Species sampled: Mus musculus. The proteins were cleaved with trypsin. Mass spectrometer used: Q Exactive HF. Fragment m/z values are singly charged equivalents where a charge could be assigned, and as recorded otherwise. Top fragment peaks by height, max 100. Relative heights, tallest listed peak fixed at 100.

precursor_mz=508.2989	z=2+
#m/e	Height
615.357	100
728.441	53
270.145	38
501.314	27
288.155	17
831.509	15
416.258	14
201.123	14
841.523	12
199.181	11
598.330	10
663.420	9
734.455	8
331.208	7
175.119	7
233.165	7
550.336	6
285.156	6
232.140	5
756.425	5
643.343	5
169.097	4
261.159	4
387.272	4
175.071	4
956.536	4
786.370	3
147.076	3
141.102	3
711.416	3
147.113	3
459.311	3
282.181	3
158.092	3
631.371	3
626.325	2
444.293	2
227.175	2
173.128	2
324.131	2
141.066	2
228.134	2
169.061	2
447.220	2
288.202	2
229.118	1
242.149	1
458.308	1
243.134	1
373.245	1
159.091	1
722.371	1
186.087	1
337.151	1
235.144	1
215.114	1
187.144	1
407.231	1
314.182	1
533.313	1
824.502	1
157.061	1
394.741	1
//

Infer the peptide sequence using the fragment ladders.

The 2+ precursor ion, m/z 508.2989, has neutral mass 1014.583 Da.

Start at 19.018 (water plus a proton) and follow the y series from the C-terminus:
y1 175.119: +156.101 = R
y2 232.140: +57.021 = G
y3 331.208: +99.068 = V
y4 444.293: +113.085 = L/I
y5 501.314: +57.021 = G
y6 615.357: +114.043 = N
y7 728.441: +113.084 = L/I
y8 841.523: +113.082 = L/I
From the last y ion to the whole peptide (MH+): 174.07 = a mass that would fit S + S

b series, N-terminal end first, starting from the mass of a proton (1.007):
b2 175.071: +174.064 = tentatively A + C, or S + S, order unknown
b3 288.155: +113.084 = L/I

Result: (174.064 Da)LLNGLVGR, incomplete where a mass is shown. L = Leu or Ile.

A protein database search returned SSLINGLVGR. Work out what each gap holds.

SS weighs 174.064, for the gap of 174.064.
The peptide's calculated mass is 1014.582 Da.

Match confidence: 99%
Assignments: 147.08 = a2 | 157.06 = b2-H2O | 158.09 = y1-NH3 | 173.13 = SL-CO internal | 175.07 = b2 | 175.12 = y1 | 199.18 = LI-CO internal | 201.12 = SL internal | 215.11 = y2-NH3 | 227.18 = LI internal | 228.13 = IN internal | 232.14 = y2 | 270.15 = b3-H2O | 285.16 = ING internal | 288.16 = b3 | 314.18 = y3-NH3 | 331.21 = y3 | 444.29 = y4 | 501.31 = y5 | 598.33 = y6-NH3 | 615.36 = y6 | 711.42 = y7-NH3 | 728.44 = y7 | 824.50 = y8-NH3 | 841.52 = y8